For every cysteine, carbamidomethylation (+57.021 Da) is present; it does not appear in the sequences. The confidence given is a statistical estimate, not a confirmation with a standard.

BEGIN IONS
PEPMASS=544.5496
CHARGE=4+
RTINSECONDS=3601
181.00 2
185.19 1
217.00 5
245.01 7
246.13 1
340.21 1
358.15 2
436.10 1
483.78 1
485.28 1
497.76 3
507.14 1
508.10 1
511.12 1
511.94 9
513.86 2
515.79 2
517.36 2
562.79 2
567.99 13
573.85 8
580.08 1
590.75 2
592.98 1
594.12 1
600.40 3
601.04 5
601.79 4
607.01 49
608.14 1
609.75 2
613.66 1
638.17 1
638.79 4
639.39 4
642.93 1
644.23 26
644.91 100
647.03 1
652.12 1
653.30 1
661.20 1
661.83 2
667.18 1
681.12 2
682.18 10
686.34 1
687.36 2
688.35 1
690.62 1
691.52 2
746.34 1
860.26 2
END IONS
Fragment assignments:
609.75  y10^2
682.18  y12^2
497.76  y13^3
573.85  y15^3
607.01  y16^3
245.01  b2
358.15  b3
217.00  a2
644.23  b17^3 or y11-18^2
Proposed peptide: DELVEVKGSERKAVFKNLN
Est. probability: 99%
Formula: C95H159N27O31 | Calculated mass: 2174.1695 Da | Matched intensity: 37% | Backbone bonds with an ion: 6 of 18 | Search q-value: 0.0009 | Protein's organism: Schizosaccharomyces pombe | Observed mass: 2174.169 Da

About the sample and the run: Taxon: Schizosaccharomyces pombe OY26. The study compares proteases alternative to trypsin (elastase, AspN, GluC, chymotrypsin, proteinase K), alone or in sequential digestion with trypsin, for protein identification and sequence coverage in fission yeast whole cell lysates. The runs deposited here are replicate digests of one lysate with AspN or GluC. enzyme=Asp-N. Spectra were acquired by CID fragmentation; the instrument was LTQ Orbitrap Elite. Fragments were measured at unit resolution, so match them within 0.5 m/z.